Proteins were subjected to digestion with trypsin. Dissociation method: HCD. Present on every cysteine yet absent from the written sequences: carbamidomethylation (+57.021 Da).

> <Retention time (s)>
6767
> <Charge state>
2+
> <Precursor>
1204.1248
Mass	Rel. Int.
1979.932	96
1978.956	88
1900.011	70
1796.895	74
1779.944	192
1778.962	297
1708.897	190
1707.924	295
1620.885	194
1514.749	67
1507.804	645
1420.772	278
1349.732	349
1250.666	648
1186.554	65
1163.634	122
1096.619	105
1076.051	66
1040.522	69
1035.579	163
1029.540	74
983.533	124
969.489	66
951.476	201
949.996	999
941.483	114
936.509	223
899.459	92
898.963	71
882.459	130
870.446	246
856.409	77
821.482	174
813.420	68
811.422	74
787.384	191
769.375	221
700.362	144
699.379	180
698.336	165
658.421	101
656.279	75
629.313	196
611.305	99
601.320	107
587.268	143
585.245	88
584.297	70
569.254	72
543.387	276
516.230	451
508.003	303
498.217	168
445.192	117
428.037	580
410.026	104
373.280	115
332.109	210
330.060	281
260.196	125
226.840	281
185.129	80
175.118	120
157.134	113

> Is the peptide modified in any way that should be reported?
No, there is none to report.

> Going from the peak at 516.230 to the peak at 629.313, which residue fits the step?
The match is leucine or isoleucine (L/I): gap 113.083, residue mass 113.084.

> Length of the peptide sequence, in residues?
Residue count: 23.

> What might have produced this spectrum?
AITDDIASLSAVSQVDYDGIILK - high

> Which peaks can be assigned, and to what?
1250.666 y_11 | 1507.804 y_14 | 516.230 b_5 | 1349.732 y_12 | 1778.962 y_17 | 1707.924 y_16 | 1420.772 y_13 | 543.387 y_5 | 936.509 y_8 | 769.375 b_8-H2O | 332.109 int(TDD) | 629.313 b_6 | 1620.885 y_15 | 787.384 b_8 | 821.482 y_7 | 498.217 b_5-H2O | 1035.579 y_9 | 700.362 b_7 | 882.459 b_9-H2O | 260.196 y_2 | 1163.634 y_10 | 445.192 int(ITDD) | 373.280 y_3 | 157.134 a_2 | 601.320 a_6 | 658.421 y_6 | 611.305 b_6-H2O | 185.129 b_2 | 1040.522 b_11-H2O | 969.489 b_10-H2O

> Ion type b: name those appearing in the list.
b2, b5, b6, b7 and b8.

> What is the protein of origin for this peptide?
Protein HemX (hemX, P09127), residues 183 to 205.

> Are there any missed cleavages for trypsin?
None were missed.

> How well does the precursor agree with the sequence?
The error is -7.4 ppm relative to the theoretical m/z of 1204.1338.